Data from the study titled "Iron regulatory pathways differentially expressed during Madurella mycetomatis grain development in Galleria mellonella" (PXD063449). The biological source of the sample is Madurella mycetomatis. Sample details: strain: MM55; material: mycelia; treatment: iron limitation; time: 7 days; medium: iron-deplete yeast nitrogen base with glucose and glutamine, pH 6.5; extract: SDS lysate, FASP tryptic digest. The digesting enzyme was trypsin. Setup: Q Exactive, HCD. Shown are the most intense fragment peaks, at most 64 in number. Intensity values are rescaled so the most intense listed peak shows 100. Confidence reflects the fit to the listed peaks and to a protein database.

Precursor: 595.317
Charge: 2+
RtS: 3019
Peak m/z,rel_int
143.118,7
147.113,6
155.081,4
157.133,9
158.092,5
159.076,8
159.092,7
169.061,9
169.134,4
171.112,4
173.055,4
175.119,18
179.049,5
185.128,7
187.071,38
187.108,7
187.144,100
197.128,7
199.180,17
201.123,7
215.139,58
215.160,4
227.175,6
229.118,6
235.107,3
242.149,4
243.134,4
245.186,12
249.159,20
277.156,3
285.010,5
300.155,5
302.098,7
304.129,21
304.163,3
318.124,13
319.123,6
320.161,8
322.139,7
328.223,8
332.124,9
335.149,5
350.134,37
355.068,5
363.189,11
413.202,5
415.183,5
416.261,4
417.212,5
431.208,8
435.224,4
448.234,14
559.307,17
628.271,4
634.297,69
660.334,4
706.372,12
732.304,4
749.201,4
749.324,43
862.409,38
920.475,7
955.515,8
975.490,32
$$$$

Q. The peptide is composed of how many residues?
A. The peptide is 10 residues long.

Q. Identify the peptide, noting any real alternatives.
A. TLLLDGELC(cam)R, high, 99%

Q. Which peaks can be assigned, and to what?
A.
158.092: y1-17
159.076: int GE-28
169.061: int GE-18
173.055: int DG
175.119: y1
187.071: int GE
187.144: a2
197.128: b2-18
199.180: int LL-28
201.123: int LD-28
215.139: b2
227.175: int LL
229.118: int LD
243.134: int EL
300.155: int GEL
302.098: int DGE
318.124: y2-17
328.223: b3
335.149: y2
415.183: int LDGE
431.208: y3-17
448.234: y3
634.297: y5
732.304: y6-17
749.324: y6
862.409: y7
975.490: y8

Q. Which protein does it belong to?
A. Demethylmenaquinone methyltransferase (MMYC01_209823, A0A175VRC5), residues 114 to 123.

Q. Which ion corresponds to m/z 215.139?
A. What appears at m/z 215.139 is b2, namely the first 2 residues (TL), charge 1+.

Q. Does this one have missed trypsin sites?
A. None were missed.

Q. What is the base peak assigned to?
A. Ion: a2. m/z: 187.144. Corresponds to the first 2 residues (TL), charge 1+, minus CO.